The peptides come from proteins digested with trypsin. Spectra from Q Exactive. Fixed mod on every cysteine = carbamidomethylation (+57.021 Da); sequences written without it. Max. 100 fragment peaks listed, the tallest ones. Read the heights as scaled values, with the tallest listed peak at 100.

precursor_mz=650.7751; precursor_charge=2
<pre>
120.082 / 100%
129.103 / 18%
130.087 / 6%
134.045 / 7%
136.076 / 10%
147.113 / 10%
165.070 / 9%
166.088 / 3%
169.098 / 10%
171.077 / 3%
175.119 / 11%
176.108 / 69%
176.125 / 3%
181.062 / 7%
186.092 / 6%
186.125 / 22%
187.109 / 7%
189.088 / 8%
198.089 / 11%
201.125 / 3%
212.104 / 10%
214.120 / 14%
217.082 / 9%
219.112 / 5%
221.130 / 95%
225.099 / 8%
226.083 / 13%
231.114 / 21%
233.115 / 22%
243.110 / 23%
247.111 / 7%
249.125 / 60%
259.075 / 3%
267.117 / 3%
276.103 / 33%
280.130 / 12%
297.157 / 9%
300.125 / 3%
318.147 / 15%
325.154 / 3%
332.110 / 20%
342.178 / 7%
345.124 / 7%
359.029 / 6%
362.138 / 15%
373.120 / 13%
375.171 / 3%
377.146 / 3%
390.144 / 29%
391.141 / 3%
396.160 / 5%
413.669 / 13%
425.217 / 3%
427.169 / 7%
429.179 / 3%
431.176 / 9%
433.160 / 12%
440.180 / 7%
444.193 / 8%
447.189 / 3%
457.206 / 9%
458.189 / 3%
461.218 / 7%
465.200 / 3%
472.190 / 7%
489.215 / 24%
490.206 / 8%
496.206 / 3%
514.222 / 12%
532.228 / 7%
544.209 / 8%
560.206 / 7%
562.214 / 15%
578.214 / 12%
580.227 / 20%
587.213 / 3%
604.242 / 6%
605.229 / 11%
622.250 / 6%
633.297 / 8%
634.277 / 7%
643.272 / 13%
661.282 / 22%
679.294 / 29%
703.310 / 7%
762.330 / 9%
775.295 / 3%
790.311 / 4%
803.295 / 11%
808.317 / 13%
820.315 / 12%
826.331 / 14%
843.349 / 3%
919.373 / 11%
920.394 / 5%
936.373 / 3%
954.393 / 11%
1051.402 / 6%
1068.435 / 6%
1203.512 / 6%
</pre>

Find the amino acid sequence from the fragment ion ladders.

Precursor (2+) at m/z 650.7751: neutral mass 1299.536 Da.

y series from the C-terminal end, starting value H2O + H+ (19.018):
y1 134.045: +115.027 = D
y2 233.115: +99.070 = V
y 622.250: +389.135 = an unassigned stretch
Delta mass, final y ion to intact peptide (MH+): 678.29 = an unassigned stretch

The b-ion series, read from the N-terminus, with a start of 1.007 (one proton):
b2 249.125: +248.118 = a gap, perhaps F + T
b4 465.200: +216.075 = a gap, perhaps D + T, or E + S
b5 580.227: +115.027 = D
b6 679.294: +99.067 = V
b7 826.331: +147.037 = M(+15.99)
b8 954.393: +128.062 = Q
b9 1068.435: +114.042 = N
From the last b ion to the whole peptide (MH+ - H2O): 214.10 = a gap, perhaps D + V

Result: <248.118><216.075>DVM(+15.99)QNVD, incomplete where a mass is shown.

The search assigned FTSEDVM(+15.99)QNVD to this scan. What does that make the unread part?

FT accounts for the 248.118 gap (calc. 248.116).
SE accounts for the 216.075 gap (calc. 216.075).
Whole peptide: calculated 1299.529 Da, measured 1299.536.

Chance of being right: 0.99
Ions assigned:
| m/z | ion |
|---|---|
| 120.082 | imm(F) |
| 134.045 | y1 |
| 171.077 | TS-H2O internal |
| 186.125 | NV-CO internal |
| 189.088 | TS internal |
| 214.120 | NV internal |
| 217.082 | SE internal |
| 221.130 | a2 |
| 231.114 | b2-H2O |
| 233.115 | y2 |
| 243.110 | QN internal |
| 247.111 | VM(+15.99) internal |
| 249.125 | b2 |
| 276.103 | M(+15.99)Q internal |
| 318.147 | b3-H2O |
| 332.110 | SED internal |
| 342.178 | QNV internal |
| 362.138 | DVM(+15.99) internal |
| 375.171 | VM(+15.99)Q internal |
| 390.144 | M(+15.99)QN internal |
| 431.176 | SEDV internal |
| 433.160 | TSED internal |
| 447.189 | b4-H2O |
| 457.206 | y4-H2O |
| 458.189 | y4-NH3 |
| 465.200 | b4 |
| 489.215 | VM(+15.99)QN internal |
| 562.214 | b5-H2O |
| 580.227 | b5 |
| 604.242 | y5-H2O |
| 605.229 | y5-NH3 |
| 622.250 | y5 |
| 661.282 | b6-H2O |
| 679.294 | b6 |
| 703.310 | y6-H2O |
| 762.330 | b7-CH4SO |
| 808.317 | b7-H2O |
| 826.331 | b7 |
| 936.373 | b8-H2O |
| 954.393 | b8 |
| 1051.402 | b9-NH3 |
| 1068.435 | b9 |